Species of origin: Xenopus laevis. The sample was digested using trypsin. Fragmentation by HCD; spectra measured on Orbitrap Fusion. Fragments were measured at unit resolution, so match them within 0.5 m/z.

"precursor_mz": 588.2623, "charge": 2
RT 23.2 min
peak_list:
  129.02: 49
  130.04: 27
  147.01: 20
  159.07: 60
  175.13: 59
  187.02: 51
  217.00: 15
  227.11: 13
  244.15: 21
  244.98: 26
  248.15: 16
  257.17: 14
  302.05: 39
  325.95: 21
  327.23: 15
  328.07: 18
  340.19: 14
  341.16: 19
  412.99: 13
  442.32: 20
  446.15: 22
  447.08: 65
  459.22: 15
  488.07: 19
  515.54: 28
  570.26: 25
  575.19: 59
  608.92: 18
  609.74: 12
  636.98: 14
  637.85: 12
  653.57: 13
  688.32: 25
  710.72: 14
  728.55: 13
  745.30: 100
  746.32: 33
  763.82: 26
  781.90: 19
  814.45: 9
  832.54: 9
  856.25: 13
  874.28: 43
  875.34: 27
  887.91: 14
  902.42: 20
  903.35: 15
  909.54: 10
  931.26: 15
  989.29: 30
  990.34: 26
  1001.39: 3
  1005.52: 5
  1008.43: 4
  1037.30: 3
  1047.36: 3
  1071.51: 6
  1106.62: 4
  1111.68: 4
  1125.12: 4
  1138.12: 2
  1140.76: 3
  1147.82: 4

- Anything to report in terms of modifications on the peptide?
  No, there is none to report.

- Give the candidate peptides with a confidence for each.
  DADEGLEAAER [near certain]

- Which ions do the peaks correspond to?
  [(159.07, "a2"), (175.13, "y1"), (187.02, "b2"), (302.05, "b3"), (412.99, "b4-H2O"), (446.15, "y4"), (488.07, "b5"), (575.19, "y5"), (688.32, "y6"), (745.30, "y7"), (746.32, "y7 isotope"), (874.28, "y8"), (875.34, "y8 isotope"), (989.29, "y9"), (1001.39, "b10")]

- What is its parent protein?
  acetyl-CoA carboxylase (LOC108715603, A0A1L8HZX3), residues 396 to 406.

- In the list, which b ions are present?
  b2, b3, b5 and b10.

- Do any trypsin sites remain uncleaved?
  Zero.